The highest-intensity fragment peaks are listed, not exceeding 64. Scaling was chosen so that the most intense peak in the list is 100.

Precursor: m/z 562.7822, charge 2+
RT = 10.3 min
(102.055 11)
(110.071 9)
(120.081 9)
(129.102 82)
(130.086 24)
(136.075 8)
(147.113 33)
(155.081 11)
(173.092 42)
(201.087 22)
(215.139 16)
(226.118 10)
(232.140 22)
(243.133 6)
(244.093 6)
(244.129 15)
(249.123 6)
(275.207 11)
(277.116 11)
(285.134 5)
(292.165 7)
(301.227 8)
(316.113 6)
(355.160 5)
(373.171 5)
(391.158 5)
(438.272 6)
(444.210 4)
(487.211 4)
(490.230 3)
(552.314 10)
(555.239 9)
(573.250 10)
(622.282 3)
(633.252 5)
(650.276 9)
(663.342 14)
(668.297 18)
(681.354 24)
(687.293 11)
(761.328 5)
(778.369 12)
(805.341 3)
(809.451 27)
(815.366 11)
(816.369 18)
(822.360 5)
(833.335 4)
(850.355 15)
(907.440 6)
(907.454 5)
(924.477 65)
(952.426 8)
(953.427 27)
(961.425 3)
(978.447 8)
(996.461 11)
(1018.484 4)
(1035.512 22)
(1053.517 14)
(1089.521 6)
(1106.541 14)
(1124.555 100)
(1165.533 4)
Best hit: LQSDNEYKK (80%) or LQSDENYKK (10%)
Measured neutral mass: 1123.550 Da
Fragment assignments for the leading candidate: 1124.555 = precursor | 129.102 = y1-H2O | 147.113 = y1 | 681.354 = y5 | 130.086 = y1-NH3 | 850.355 = b7 | 663.342 = y5-H2O | 778.369 = y6-H2O | 687.293 = b6 | 102.055 = immonium E | 275.207 = y2 | 136.075 = immonium Y | 978.447 = b8 | 438.272 = y3 | 822.360 = a7 | 833.335 = b7-NH3 | 444.210 = b4 | 961.425 = b8-NH3
Probable second peptide in the scan: IEFENVHFSYADGR/3 at m/z 561.93, with 232.140 = y2 | 243.133 = b2 | 668.297 = y6 | 815.366 = y7 | 952.426 = y8 | 1165.533 = y10

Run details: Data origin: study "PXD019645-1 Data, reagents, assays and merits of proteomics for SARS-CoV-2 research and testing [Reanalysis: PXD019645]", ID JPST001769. enzyme=trypsin. Which instrument? Orbitrap Fusion Lumos.